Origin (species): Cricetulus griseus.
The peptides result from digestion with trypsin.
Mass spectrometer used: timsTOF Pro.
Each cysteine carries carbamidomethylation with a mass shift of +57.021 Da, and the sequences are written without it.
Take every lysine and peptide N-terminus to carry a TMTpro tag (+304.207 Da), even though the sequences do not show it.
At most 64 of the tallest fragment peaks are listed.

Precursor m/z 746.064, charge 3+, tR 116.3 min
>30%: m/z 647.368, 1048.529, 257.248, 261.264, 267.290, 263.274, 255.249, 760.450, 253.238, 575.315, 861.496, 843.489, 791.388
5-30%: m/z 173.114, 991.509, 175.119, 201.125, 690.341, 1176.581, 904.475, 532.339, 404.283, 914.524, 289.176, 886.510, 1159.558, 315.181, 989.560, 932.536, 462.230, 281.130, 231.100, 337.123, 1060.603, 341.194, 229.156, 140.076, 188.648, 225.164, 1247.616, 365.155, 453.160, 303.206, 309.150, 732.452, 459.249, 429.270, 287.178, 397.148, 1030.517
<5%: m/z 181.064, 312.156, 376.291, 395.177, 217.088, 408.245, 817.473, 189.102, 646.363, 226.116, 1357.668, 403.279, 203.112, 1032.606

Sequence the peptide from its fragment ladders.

For precursor m/z 746.064 and charge 3+: neutral mass 2235.170 Da.

y-ion series, C-terminus onward, starting at 19.018 (water plus a proton):
y1 175.119: +156.101 = R
y? 462.230: +287.111 = perhaps T + W (order unknown)
y? 575.315: +113.085 = L/I
y? 690.341: +115.026 = D
y? 791.388: +101.047 = T
y? 904.475: +113.087 = L/I
y? 991.509: +87.034 = S
y? 1048.529: +57.020 = G
y? 1176.581: +128.052 = Q
y? 1247.616: +71.035 = A
Difference between MH+ and the last y ion: 988.56 = an unresolved gap

The b series is read from the N-terminus and starts from a proton (1.007):
b1 404.283: +403.276 = V with the terminal +304.21
b2 532.339: +128.056 = Q
b3 647.368: +115.029 = D
b4 760.450: +113.082 = L/I
b5 861.496: +101.046 = T
b6 932.536: +71.040 = A
b7 989.560: +57.024 = G
b8 1060.603: +71.043 = A

Reading, N- to C-terminus: VQDLTAGAQGSLTDL<gap 287.111>R (unresolved stretches are given as masses). L is written for L/I.

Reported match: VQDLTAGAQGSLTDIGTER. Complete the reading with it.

287.111 = GTE (calculated 287.112)
The whole peptide comes to 2235.167 Da, against 2235.170 measured.

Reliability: very strong, 99%
Peak assignments: 175.119 y1 | 201.125 int(SL) | 203.112 y3^2+ | 376.291 a1 | 404.283 b1 | 462.230 y4 | 532.339 b2 | 575.315 y5 | 647.368 b3 | 690.341 y6 | 732.452 a4 | 760.450 b4 | 791.388 y7 | 843.489 b5-H2O | 861.496 b5 | 904.475 y8 | 914.524 b6-H2O | 932.536 b6 | 989.560 b7 | 991.509 y9 | 1030.517 y10-H2O | 1032.606 a8 | 1048.529 y10 | 1060.603 b8 | 1159.558 y11-NH3 | 1176.581 y11 | 1247.616 y12 | 1357.668 y14-H2O